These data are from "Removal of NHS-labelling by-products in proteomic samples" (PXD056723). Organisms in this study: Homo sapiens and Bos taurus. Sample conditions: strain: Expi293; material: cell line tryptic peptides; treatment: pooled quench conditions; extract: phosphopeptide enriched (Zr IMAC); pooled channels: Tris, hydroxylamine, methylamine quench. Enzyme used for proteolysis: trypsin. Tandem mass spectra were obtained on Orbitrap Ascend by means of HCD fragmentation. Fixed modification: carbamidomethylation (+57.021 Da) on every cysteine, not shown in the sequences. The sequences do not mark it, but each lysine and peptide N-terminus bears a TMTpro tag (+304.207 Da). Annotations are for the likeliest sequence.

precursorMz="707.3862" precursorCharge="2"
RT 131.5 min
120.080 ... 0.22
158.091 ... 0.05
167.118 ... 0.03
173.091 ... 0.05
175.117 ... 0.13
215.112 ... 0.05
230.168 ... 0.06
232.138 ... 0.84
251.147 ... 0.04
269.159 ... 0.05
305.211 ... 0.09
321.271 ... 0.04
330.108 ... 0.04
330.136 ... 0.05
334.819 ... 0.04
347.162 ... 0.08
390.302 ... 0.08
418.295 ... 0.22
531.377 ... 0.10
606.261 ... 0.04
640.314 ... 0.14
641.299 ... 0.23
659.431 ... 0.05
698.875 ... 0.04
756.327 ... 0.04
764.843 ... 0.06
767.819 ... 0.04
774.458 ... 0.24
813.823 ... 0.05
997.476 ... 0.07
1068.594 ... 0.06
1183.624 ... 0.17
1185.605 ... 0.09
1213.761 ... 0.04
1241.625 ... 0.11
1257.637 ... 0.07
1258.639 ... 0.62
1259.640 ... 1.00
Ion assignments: y(1) +R (175.117); y(2) +G (232.138); y(5) +FFN (640.314); b(1) +L (418.295); b(2) +L (531.377); b(3) +Q (659.431); b(4) +D (774.458); b(6) +FF (1068.594); y(1)-NH3 (158.091); y(2)-NH3 (215.112); a(1) (390.302); precursor-NH3^2+ (698.875); imm F (120.080); intact tag (305.211)
Peptide: LLQDFFNGR
Estimated probability: 99%
Calculated monoisotopic mass: 1412.7737 Da
Mass error: -11.2 ppm
Explained intensity: 43%
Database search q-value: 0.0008
Order not fixed by the main ion series: none